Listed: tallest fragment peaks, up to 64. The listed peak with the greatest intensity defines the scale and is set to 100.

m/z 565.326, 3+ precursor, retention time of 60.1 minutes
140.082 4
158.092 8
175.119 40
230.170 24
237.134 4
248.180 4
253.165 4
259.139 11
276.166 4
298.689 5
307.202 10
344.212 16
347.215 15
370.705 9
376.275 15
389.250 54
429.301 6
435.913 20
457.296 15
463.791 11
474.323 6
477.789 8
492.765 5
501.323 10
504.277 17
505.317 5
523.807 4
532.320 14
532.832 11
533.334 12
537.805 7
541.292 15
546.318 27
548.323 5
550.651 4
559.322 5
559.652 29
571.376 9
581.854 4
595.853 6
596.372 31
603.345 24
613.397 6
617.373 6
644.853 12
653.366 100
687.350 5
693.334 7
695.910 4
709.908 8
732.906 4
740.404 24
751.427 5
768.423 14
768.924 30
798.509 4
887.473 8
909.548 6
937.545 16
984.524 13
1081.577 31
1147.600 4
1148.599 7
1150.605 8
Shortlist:
1) (tmt)-NIRPPFHVDITR: 99%
Modified residues: a TMT 6/10/11-plex tag on the N-terminus | Molecular formula: C74[13C]4H125N22[15N]O19 | Intensity explained: 73% | Backbone bonds with an ion: 11 of 11 | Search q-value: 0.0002 | Residues whose order the peaks leave open: none
Interpreted peaks: b9(2+) (653.366); y3 (389.250); y1 (175.119); y9 (1081.577); b3-NH3 (596.372); prec-NH3(3+) (559.652); b7(2+) (546.318); whole tag (230.170); y5 (603.345); y6 (740.404); y4 (504.277); b1 (344.212); b6-NH3 (937.545); y9(2+) (541.292); b2 (457.296); b4-NH3(2+) (347.215); y8 (984.524); b9-NH3(2+) (644.853); y2-NH3 (259.139); b3(2+) (307.202); y6(2+) (370.705); y1-NH3 (158.092); y7 (887.473); b6(2+) (477.789); b10(2+) (709.908); internal PPFHVD (693.334); b7-NH3(2+) (537.805); b8(2+) (595.853); a2 (429.301); b3 (613.397); y8(2+) (492.765); b11-H2O(2+) (751.427); prec-H2O(3+) (559.322); b3-NH3(2+) (298.689); y2 (276.166); internal HV (237.134)

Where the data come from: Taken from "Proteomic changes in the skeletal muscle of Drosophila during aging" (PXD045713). Species: Drosophila melanogaster. Experimental condition: run type: fraction series; strain: w1118; material: thorax (skeletal muscle), male; mixed conditions: age 1 week and 8 weeks; fraction: 2. Enzyme used for proteolysis: trypsin. Run on Orbitrap Fusion, fragmented with HCD.